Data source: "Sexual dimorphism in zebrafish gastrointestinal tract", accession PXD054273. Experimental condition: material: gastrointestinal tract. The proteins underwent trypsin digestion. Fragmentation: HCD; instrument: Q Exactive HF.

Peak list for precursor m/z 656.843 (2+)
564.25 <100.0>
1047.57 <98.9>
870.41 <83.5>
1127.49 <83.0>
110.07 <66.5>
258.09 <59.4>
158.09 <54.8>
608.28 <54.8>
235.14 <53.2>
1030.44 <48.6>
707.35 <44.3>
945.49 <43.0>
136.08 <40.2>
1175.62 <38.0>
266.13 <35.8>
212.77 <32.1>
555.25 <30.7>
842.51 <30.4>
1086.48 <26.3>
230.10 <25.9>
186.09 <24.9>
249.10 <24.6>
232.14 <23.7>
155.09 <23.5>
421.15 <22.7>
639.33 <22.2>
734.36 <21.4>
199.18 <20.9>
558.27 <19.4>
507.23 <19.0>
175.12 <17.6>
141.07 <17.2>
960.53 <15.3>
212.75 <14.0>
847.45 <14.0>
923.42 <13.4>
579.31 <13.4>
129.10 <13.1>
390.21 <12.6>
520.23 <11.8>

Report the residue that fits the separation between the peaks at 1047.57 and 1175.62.
With a residue mass of 128.06, glutamine (Q) matches the gap of 128.05.

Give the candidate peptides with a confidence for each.
* HQSLLC(+57.02)SQIAR: 99%

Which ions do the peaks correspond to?
mz,ion
1047.57,y9
110.07,imm H
158.09,y1-NH3
1175.62,y10
266.13,b2
249.10,b2-NH3
175.12,y1
960.53,y8
847.45,y7
579.31,y10-H2O^2

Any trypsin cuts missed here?
No missed cleavages.